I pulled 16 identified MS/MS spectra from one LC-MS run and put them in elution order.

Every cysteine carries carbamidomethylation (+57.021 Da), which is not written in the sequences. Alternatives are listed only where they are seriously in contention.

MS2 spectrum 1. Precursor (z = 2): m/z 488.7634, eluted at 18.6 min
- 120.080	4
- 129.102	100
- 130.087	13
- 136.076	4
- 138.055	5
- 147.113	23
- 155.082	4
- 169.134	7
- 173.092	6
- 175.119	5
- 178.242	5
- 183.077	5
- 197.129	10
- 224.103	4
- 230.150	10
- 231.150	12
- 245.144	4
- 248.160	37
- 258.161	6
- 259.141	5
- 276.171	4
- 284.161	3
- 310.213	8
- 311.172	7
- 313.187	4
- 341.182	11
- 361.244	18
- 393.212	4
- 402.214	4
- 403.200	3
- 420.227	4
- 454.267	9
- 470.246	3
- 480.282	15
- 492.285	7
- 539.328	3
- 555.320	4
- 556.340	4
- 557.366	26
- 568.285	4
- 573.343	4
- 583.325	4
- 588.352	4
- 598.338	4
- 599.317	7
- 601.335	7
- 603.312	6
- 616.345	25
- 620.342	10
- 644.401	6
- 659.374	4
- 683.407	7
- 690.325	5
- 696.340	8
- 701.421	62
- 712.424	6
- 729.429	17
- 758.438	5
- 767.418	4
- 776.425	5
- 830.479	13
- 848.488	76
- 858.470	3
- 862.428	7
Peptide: EAGVQVM[Oxidation]VK, 0.90
Mods: oxidation on M7
Molecular formula: C41H73N11O14S
Explained intensity: 25%
Cleavages seen: 5 of 8
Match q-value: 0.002
Precursor neutral mass: 975.512 Da
Ions assigned: 147.113 = y1, 393.212 = y3, 492.285 = y4, 620.342 = y5, 776.425 = y7, 129.102 = y1-H2O, 130.087 = y1-NH3, 603.312 = y5-NH3, 183.077 = b2-H2O, 173.092 = a2
Probably mixed in: KFGSPVITK/2 at m/z 488.80, with 248.160 = y2, 276.171 = b2, 361.244 = y3, 557.366 = y5, 616.345 = b6, 644.401 = y6, 701.421 = y7, 729.429 = b7, 830.479 = b8, 848.488 = y8

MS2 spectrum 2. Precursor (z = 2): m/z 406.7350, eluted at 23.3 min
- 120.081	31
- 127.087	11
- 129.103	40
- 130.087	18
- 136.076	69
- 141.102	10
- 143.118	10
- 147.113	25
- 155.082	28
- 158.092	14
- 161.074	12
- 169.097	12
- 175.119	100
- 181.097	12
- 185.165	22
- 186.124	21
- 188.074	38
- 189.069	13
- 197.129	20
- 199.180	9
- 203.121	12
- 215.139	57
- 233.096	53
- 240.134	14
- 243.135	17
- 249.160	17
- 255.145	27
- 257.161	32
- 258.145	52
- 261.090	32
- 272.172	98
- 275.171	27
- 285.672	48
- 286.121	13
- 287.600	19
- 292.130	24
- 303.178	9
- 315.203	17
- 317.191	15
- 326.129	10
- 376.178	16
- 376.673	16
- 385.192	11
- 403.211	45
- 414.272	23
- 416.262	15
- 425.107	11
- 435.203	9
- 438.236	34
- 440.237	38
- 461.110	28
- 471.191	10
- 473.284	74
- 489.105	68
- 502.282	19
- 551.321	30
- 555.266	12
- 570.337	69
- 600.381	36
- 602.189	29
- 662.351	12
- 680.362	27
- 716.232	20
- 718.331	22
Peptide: ELPGVAAR, 0.98
Mods: none
Molecular formula: C35H61N11O11
Explained intensity: 23%
Cleavages seen: 5 of 7
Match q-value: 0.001
Precursor neutral mass: 811.455 Da
Ions assigned: 175.119 = y1, 317.191 = y3, 416.262 = y4, 473.284 = y5, 570.337 = y6, 285.672 = y6++, 243.135 = b2, 158.092 = y1-NH3, 215.139 = a2

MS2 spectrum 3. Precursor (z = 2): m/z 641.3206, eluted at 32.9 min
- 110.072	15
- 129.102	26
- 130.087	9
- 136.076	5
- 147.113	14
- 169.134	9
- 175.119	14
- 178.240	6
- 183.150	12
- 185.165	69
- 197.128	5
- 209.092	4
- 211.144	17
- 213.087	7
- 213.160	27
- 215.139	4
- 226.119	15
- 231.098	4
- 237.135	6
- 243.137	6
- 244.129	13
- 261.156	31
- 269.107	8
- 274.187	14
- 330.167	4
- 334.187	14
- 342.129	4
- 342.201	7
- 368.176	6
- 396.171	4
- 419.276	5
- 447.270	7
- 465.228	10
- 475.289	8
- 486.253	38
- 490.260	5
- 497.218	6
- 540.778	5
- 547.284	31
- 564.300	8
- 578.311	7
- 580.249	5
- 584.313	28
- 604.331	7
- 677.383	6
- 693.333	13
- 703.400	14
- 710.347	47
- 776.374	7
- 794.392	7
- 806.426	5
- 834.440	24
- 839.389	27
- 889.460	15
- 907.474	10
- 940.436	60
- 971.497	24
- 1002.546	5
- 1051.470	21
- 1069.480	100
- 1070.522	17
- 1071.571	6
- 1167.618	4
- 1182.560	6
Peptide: VIETEYGSEVR, 0.99
Mods: none
Molecular formula: C55H88N14O21
Explained intensity: 46%
Cleavages seen: 9 of 10
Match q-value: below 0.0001
Precursor neutral mass: 1280.627 Da
Ions assigned: 175.119 = y1, 274.187 = y2, 490.260 = y4, 547.284 = y5, 710.347 = y6, 839.389 = y7, 940.436 = y8, 1069.480 = y9, 1182.560 = y10, 213.160 = b2, 342.201 = b3, 1051.470 = y9-H2O, 185.165 = a2, 213.087 = ET-H2O internal, 231.098 = ET internal, 136.076 = Imm-Y

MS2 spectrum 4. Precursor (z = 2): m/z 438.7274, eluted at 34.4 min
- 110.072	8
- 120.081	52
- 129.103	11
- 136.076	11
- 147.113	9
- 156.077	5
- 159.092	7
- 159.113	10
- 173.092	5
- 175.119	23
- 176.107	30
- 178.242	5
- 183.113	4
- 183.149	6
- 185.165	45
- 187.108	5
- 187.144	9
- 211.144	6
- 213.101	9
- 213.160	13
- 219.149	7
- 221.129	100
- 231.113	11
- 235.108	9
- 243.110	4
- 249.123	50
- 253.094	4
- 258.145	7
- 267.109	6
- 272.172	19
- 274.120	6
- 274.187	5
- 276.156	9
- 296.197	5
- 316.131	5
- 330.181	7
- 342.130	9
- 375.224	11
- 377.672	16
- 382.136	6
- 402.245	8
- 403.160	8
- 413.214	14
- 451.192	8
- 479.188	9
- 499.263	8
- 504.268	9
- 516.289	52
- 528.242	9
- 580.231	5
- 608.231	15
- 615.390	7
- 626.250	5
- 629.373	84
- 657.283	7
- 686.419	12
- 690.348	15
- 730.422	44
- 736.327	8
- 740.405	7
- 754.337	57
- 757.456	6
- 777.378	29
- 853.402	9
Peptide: VSWEVEK, 0.90
Mods: none
Molecular formula: C40H61N9O13
Explained intensity: 12%
Cleavages seen: 6 of 6
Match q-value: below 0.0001
Precursor neutral mass: 875.440 Da
Ions assigned: 147.113 = y1, 276.156 = y2, 375.224 = y3, 504.268 = y4, 690.348 = y5, 777.378 = y6, 187.108 = b2, 129.103 = y1-H2O, 258.145 = y2-H2O, 159.113 = a2, 159.092 = Imm-W
Probably mixed in: FTINQVR/2 at m/z 439.25, with 175.119 = y1, 249.123 = b2, 274.187 = y2, 402.245 = y3, 516.289 = y4, 629.373 = y5, 730.422 = y6

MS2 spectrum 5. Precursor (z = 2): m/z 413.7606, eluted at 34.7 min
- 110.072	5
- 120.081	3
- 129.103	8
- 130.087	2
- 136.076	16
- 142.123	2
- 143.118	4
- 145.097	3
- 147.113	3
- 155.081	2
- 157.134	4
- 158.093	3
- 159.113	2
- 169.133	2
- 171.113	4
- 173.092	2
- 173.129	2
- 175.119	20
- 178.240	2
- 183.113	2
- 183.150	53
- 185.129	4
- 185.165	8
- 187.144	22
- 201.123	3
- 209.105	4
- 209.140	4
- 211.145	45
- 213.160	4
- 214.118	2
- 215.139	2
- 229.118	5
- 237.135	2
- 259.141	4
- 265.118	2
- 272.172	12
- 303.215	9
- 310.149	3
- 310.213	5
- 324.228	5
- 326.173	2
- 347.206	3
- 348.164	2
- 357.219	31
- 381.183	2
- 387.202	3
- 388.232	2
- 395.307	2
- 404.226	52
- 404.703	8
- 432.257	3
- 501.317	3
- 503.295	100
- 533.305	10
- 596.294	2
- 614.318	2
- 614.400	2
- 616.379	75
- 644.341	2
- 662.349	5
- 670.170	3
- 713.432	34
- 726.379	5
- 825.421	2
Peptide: LPLVGATR, 0.99
Mods: none
Molecular formula: C37H67N11O10
Explained intensity: 70%
Cleavages seen: 6 of 7
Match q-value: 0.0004
Precursor neutral mass: 825.507 Da
Ions assigned: 175.119 = y1, 347.206 = y3, 404.226 = y4, 503.295 = y5, 616.379 = y6, 713.432 = y7, 357.219 = y7++, 211.145 = b2, 324.228 = b3, 158.093 = y1-NH3, 259.141 = y2-NH3, 387.202 = y4-NH3, 183.150 = a2, 145.097 = AT-CO internal, 155.081 = AT-H2O internal, 173.092 = AT internal, 185.165 = LV-CO internal, 213.160 = LV internal, 310.213 = PLV internal

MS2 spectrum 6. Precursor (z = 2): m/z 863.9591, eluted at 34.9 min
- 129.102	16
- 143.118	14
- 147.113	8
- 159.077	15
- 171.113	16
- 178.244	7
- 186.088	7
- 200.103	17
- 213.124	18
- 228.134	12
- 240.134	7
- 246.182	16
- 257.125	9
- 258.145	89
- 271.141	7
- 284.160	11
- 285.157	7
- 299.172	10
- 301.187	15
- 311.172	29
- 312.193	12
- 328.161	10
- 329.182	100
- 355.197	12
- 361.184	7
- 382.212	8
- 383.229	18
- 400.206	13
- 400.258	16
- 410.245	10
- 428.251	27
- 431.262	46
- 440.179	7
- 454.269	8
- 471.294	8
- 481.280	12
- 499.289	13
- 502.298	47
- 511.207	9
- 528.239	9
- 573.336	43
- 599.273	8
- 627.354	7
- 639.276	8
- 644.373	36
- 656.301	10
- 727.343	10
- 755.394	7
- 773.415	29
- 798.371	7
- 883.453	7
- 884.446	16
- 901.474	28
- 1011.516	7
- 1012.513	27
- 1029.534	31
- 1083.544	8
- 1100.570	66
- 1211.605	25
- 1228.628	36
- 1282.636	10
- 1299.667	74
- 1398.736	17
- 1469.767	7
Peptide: TGVAVAQAQQEAAAGQVK, 0.99
Mods: none
Molecular formula: C72H123N23O26
Explained intensity: 83%
Cleavages seen: 15 of 17
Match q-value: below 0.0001
Precursor neutral mass: 1725.904 Da
Ions assigned: 147.113 = y1, 246.182 = y2, 431.262 = y4, 502.298 = y5, 573.336 = y6, 644.373 = y7, 773.415 = y8, 901.474 = y9, 1029.534 = y10, 1100.570 = y11, 1228.628 = y12, 1299.667 = y13, 1398.736 = y14, 1469.767 = y15, 159.077 = b2, 258.145 = b3, 329.182 = b4, 428.251 = b5, 499.289 = b6, 1083.544 = b11, 129.102 = y1-H2O, 884.446 = y9-NH3, 1011.516 = y10-H2O, 1012.513 = y10-NH3, 1211.605 = y12-NH3, 1282.636 = y13-NH3, 240.134 = b3-H2O, 311.172 = b4-H2O, 481.280 = b6-H2O, 301.187 = a4, 400.258 = a5, 471.294 = a6, 143.118 = VA-CO internal, 171.113 = VA internal, 186.088 = GQ internal, 200.103 = AQ internal, 228.134 = QV internal, 257.125 = QQ internal, 271.141 = AQA internal, 285.157 = GQV internal, 299.172 = VAQ internal, 328.161 = QAQ internal

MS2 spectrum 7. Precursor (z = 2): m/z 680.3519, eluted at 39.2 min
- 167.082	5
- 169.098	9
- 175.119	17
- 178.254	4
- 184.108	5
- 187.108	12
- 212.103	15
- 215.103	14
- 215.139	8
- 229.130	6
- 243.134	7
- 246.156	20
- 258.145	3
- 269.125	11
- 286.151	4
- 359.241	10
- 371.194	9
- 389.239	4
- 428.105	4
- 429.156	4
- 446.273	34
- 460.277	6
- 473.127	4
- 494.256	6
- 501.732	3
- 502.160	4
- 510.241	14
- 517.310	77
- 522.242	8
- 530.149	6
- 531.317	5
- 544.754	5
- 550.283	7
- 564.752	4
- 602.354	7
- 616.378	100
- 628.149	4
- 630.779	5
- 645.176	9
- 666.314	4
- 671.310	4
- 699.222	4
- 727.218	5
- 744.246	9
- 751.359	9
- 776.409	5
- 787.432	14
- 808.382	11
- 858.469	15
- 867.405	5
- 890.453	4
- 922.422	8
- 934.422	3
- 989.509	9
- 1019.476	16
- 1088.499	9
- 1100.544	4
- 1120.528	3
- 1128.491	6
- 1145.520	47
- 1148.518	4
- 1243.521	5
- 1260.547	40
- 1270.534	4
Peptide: LEQMAGQAAALEK, 0.90
Mods: none
Molecular formula: C57H98N16O20S
Explained intensity: 14%
Cleavages seen: 8 of 12
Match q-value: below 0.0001
Precursor neutral mass: 1358.689 Da
Ions assigned: 389.239 = y3, 460.277 = y4, 531.317 = y5, 602.354 = y6, 787.432 = y8, 858.469 = y9, 989.509 = y10, 243.134 = b2, 371.194 = b3, 258.145 = y2-H2O, 1100.544 = y11-NH3, 550.283 = y11-H2O++, 215.139 = a2

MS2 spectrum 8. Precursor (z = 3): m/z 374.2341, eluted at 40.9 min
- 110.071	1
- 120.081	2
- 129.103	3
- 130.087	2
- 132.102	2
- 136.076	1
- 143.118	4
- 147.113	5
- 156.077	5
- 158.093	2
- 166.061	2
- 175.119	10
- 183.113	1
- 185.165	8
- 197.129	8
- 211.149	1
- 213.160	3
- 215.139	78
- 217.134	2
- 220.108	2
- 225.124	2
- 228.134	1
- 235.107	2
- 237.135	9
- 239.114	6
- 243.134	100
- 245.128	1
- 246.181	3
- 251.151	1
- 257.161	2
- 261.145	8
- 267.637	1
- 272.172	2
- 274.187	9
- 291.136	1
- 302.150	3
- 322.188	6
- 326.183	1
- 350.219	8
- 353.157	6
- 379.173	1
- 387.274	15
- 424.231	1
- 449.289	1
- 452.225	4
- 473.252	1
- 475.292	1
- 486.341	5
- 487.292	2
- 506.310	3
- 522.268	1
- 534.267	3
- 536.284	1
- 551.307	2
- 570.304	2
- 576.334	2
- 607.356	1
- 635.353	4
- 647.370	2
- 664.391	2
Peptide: VHIVGEVLVR, 0.99
Mods: none
Molecular formula: C51H89N15O13
Explained intensity: 19%
Cleavages seen: 8 of 9
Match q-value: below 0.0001
Precursor neutral mass: 1119.680 Da
Ions assigned: 175.119 = y1, 274.187 = y2, 387.274 = y3, 486.341 = y4, 237.135 = b2, 350.219 = b3, 449.289 = b4, 506.310 = b5, 635.353 = b6, 158.093 = y1-NH3, 257.161 = y2-NH3, 607.356 = a6, 110.071 = Imm-H

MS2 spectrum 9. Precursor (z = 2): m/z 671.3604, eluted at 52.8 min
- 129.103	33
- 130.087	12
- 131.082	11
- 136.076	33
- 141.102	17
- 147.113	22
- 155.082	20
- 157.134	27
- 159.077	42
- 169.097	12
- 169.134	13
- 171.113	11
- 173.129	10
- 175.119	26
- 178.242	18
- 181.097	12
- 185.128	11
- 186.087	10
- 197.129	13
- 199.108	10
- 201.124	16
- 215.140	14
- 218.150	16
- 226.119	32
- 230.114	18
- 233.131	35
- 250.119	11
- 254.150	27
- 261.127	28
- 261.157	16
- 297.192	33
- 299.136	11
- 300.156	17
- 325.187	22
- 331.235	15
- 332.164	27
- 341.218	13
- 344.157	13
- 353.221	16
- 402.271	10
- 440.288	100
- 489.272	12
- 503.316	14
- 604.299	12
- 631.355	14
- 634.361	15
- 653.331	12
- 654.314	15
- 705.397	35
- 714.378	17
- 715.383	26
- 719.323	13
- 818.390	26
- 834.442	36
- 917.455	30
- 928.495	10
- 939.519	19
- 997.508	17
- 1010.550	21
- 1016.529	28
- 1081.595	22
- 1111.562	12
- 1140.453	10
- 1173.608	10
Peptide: APGVVVVDDLDNK picked at isotope +1, 0.90
Mods: none
Molecular formula: C58H97N15O21
Explained intensity: 31%
Cleavages seen: 10 of 12
Precursor neutral mass: 1340.706 Da (M+1 peak)
Ions assigned: 147.113 = y1, 261.157 = y2, 489.272 = y4, 604.299 = y5, 719.323 = y6, 818.390 = y7, 917.455 = y8, 1016.529 = y9, 169.097 = b2, 226.119 = b3, 325.187 = b4, 129.103 = y1-H2O, 130.087 = y1-NH3, 834.442 = b9-H2O, 141.102 = a2, 297.192 = a4, 254.150 = PGV internal, 353.221 = PGVV internal

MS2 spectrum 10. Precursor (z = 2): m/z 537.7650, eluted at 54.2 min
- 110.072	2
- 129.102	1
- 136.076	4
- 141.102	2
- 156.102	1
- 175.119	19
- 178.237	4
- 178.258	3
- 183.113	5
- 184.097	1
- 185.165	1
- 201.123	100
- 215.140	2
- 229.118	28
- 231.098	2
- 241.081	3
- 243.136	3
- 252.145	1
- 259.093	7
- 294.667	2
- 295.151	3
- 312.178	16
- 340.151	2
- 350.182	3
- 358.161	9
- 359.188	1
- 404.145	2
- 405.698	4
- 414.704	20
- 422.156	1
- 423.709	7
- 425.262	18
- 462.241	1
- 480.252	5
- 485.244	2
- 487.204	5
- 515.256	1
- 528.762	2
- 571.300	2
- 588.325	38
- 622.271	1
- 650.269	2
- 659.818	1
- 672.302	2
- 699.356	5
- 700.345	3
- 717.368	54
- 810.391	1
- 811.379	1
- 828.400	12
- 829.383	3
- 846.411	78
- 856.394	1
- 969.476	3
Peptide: DLEEYLHR, 0.99
Mods: none
Molecular formula: C47H71N13O16
Explained intensity: 93%
Cleavages seen: 7 of 7
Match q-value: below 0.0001
Precursor neutral mass: 1073.515 Da
Ions assigned: 175.119 = y1, 312.178 = y2, 425.262 = y3, 588.325 = y4, 294.667 = y4++, 717.368 = y5, 359.188 = y5++, 846.411 = y6, 423.709 = y6++, 480.252 = y7++, 229.118 = b2, 358.161 = b3, 487.204 = b4, 650.269 = b5, 295.151 = y2-NH3, 571.300 = y4-NH3, 699.356 = y5-H2O, 700.345 = y5-NH3, 350.182 = y5-H2O++, 828.400 = y6-H2O, 829.383 = y6-NH3, 414.704 = y6-H2O++, 340.151 = b3-H2O, 201.123 = a2, 622.271 = a5, 528.762 = precursor-H2O++, 215.140 = LE-CO internal, 231.098 = EE-CO internal, 241.081 = EE-H2O internal, 243.136 = LE internal, 259.093 = EE internal, 404.145 = EEY-H2O internal, 422.156 = EEY internal, 110.072 = Imm-H, 136.076 = Imm-Y

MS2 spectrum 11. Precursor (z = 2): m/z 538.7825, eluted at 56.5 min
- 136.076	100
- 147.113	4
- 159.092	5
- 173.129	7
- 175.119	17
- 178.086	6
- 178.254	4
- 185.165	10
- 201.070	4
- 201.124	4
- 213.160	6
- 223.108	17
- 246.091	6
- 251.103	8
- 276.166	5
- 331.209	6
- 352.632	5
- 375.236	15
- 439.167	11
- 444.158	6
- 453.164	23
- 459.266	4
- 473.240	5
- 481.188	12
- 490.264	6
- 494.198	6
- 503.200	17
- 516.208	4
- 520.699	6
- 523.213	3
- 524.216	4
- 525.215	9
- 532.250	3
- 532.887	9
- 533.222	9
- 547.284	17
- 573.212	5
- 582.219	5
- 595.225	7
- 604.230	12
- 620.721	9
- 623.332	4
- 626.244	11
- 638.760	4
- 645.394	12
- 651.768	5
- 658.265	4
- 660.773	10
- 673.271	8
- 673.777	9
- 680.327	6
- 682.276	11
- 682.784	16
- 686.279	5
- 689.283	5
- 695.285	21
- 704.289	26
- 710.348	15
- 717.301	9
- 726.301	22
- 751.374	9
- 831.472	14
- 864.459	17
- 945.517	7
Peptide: MNWSQAVIK, 0.90
Mods: none
Molecular formula: C48H77N13O13S
Explained intensity: 7%
Cleavages seen: 4 of 8
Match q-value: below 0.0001
Precursor neutral mass: 1075.550 Da
Ions assigned: 147.113 = y1, 645.394 = y6, 831.472 = y7, 945.517 = y8, 246.091 = b2, 159.092 = Imm-W

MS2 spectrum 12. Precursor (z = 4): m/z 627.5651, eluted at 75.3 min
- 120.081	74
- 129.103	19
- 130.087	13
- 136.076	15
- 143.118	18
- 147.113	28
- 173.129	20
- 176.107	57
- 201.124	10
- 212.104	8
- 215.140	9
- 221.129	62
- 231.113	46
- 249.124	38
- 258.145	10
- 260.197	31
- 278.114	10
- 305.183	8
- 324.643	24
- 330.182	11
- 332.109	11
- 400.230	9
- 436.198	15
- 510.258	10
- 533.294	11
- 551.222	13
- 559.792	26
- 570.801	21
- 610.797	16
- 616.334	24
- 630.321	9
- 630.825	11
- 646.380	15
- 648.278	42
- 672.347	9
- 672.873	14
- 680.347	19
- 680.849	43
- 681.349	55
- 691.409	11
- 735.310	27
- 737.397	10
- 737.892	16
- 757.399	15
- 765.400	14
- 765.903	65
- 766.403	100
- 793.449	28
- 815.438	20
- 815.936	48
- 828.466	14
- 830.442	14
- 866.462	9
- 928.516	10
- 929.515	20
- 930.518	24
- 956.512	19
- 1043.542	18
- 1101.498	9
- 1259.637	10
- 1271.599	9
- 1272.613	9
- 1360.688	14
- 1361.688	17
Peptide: LEFGLHHGQVLLADEISPDTCR, 0.90
Mods: only the fixed ones
Molecular formula: C109H171N31O35S
Explained intensity: 32%
Cleavages seen: 9 of 21
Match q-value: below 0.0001
Precursor neutral mass: 2506.231 Da
Ions assigned: 436.198 = y3, 551.222 = y4, 648.278 = y5, 324.643 = y5++, 735.310 = y6, 510.258 = b9++, 559.792 = b10++, 616.334 = b11++, 672.873 = b12++, 765.903 = b14++, 757.399 = b14-NH3++, 215.140 = a2, 120.081 = Imm-F, 766.403 = b14++ isotope

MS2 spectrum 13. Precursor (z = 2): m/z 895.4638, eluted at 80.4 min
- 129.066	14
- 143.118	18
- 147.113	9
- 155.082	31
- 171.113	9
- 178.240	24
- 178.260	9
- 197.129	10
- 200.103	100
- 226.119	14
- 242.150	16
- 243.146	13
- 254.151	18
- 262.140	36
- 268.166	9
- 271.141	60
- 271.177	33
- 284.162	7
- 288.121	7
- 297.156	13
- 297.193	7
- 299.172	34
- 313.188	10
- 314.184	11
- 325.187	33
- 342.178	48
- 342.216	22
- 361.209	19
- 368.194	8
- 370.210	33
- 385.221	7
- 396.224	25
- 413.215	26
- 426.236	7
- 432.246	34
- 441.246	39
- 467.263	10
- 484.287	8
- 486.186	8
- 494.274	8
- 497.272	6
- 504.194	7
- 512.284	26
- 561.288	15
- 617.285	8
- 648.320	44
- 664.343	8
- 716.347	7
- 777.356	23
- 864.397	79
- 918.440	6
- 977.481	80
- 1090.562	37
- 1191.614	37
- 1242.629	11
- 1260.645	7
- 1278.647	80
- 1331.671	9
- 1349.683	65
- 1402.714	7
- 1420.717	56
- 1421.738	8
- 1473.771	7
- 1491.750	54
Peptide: GAAVAAASTILSESEAVDK, 0.99
Mods: none
Molecular formula: C75H128N20O30
Explained intensity: 70%
Cleavages seen: 17 of 18
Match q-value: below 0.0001
Precursor neutral mass: 1788.913 Da
Ions assigned: 147.113 = y1, 262.140 = y2, 361.209 = y3, 432.246 = y4, 561.288 = y5, 648.320 = y6, 777.356 = y7, 864.397 = y8, 977.481 = y9, 1090.562 = y10, 1191.614 = y11, 1278.647 = y12, 1349.683 = y13, 1420.717 = y14, 1491.750 = y15, 129.066 = b2, 200.103 = b3, 299.172 = b4, 370.210 = b5, 441.246 = b6, 512.284 = b7, 1260.645 = y12-H2O, 1331.671 = y13-H2O, 1402.714 = y14-H2O, 494.274 = b7-H2O, 271.177 = a4, 342.216 = a5, 484.287 = a7, 143.118 = AV-CO internal, 171.113 = AV internal, 242.150 = AAV internal, 288.121 = SEA internal, 313.188 = AAVA internal

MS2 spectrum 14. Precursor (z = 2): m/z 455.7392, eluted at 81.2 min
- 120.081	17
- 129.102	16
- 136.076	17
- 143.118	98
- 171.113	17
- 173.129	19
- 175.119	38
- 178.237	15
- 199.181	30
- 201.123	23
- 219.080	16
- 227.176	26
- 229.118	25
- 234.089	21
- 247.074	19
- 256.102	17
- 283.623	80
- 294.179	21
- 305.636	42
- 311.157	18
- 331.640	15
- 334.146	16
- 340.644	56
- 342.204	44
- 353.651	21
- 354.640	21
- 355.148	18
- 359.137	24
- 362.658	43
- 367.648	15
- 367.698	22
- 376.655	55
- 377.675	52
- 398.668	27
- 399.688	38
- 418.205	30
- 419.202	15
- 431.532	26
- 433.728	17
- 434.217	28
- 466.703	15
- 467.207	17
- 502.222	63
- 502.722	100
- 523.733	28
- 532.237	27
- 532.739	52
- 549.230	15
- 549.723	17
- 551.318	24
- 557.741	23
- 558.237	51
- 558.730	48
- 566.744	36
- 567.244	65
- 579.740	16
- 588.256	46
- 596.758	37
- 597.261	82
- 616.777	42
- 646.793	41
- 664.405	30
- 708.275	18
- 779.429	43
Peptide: MDIGSIFK, 0.90
Mods: none
Molecular formula: C41H67N9O12S
Explained intensity: 9%
Cleavages seen: 4 of 7
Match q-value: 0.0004
Precursor neutral mass: 909.464 Da
Ions assigned: 294.179 = y2, 551.318 = y5, 664.405 = y6, 779.429 = y7, 247.074 = b2, 129.102 = y1-H2O, 219.080 = a2, 120.081 = Imm-F

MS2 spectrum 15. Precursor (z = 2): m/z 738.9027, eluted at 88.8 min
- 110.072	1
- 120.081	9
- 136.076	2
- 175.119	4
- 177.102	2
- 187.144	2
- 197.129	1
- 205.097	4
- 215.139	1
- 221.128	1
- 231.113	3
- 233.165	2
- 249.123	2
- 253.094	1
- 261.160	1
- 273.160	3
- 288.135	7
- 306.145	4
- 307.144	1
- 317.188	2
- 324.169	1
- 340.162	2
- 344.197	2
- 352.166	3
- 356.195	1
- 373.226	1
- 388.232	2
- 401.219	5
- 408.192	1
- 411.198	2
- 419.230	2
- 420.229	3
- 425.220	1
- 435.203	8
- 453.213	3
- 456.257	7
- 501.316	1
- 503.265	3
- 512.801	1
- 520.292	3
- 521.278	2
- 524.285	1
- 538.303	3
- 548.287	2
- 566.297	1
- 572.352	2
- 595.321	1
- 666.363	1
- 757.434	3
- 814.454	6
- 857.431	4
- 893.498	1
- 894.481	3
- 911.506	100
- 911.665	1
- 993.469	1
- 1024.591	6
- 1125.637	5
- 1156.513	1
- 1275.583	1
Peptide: FGFTLPGGQALAAAR, 0.99
Mods: none
Molecular formula: C68H105N19O18
Explained intensity: 81%
Cleavages seen: 10 of 14
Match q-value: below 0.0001
Precursor neutral mass: 1475.791 Da
Ions assigned: 175.119 = y1, 388.232 = y4, 501.316 = y5, 572.352 = y6, 757.434 = y8, 814.454 = y9, 911.506 = y10, 456.257 = y10++, 1024.591 = y11, 512.801 = y11++, 1125.637 = y12, 205.097 = b2, 352.166 = b3, 453.213 = b4, 566.297 = b5, 894.481 = y10-NH3, 435.203 = b4-H2O, 548.287 = b5-H2O, 177.102 = a2, 324.169 = a3, 425.220 = a4, 538.303 = a5, 187.144 = TL-CO internal, 197.129 = TL-H2O internal, 215.139 = TL internal, 221.128 = FT-CO internal, 231.113 = FT-H2O internal, 249.123 = FT internal, 288.135 = GFT-H2O internal, 306.145 = GFT internal, 340.162 = PGGQ internal, 411.198 = PGGQA internal, 419.230 = GFTL internal, 524.285 = PGGQAL internal, 120.081 = Imm-F

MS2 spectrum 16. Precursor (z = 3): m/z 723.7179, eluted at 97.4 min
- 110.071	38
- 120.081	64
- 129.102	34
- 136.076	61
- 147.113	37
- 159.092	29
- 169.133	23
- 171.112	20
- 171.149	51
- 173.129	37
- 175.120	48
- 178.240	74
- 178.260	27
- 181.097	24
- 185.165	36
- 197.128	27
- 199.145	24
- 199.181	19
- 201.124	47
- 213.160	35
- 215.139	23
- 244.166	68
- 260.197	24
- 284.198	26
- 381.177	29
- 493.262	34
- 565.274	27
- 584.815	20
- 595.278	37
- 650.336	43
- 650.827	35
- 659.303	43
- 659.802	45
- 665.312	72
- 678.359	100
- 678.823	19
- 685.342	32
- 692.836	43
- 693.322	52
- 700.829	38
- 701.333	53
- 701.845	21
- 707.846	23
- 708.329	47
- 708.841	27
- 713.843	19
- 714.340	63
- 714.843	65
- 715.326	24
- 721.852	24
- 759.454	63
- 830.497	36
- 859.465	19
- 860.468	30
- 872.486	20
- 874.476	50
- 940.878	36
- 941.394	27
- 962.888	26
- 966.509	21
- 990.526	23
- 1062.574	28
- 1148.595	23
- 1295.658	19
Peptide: HLAEGGLPVFGTCAGMVLLAR, 0.90
Mods: only the fixed ones
Molecular formula: C96H157N27O26S2
Explained intensity: 21%
Cleavages seen: 8 of 20
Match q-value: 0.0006
Precursor neutral mass: 2168.132 Da
Ions assigned: 175.120 = y1, 759.454 = y7, 830.497 = y8, 990.526 = y9, 1148.595 = y11, 1295.658 = y12, 565.274 = b6, 678.359 = b7, 874.476 = b9, 110.071 = Imm-H, 120.081 = Imm-F

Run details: Organism of origin: Moorella thermoacetica ATCC 39073. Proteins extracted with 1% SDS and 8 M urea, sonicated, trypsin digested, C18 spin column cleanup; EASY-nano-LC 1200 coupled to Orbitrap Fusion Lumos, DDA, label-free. Sample conditions: strain: ATCC 39073. Protease for the digest: trypsin. Fragmentation by HCD; spectra measured on Orbitrap Fusion Lumos.